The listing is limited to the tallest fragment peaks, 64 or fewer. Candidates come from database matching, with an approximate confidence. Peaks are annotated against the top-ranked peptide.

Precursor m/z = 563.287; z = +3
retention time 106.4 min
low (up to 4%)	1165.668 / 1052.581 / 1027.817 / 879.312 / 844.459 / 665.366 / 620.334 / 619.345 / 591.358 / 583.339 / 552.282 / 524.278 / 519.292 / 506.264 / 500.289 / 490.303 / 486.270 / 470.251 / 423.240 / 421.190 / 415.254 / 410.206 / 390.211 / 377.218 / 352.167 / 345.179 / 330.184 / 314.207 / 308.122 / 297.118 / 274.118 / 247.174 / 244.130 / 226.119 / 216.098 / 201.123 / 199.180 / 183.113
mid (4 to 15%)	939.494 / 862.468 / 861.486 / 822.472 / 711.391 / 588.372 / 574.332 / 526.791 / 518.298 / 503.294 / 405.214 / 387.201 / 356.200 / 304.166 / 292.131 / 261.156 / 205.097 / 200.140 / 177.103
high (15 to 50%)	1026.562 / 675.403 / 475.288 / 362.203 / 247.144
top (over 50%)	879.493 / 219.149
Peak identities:
  244.13 y2-H2O
  470.25 y7(2+)
  526.79 y8(2+)
  574.33 y9-H2O(2+)
  583.34 y9(2+)
  939.49 y7
  1052.58 y8
  1165.67 y9
Peptide: TEEYLLRRYAMDK (confidence 0.90)
Modifications: none | Elemental formula: C74H118N20O23S | Intensity explained: 6% | Bonds covered: 3 of 12 | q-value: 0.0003 | Protein: non-specific serine/threonine protein kinase (Wnk1, Q6SLK2) | Precursor neutral mass: 1686.839 Da | Residues whose order the peaks leave open: T1-Y4, R7-K13

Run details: The sample originates from Mus musculus. Protease for the digest: trypsin. Fragment spectra were generated by HCD and measured on Orbitrap Exploris 480.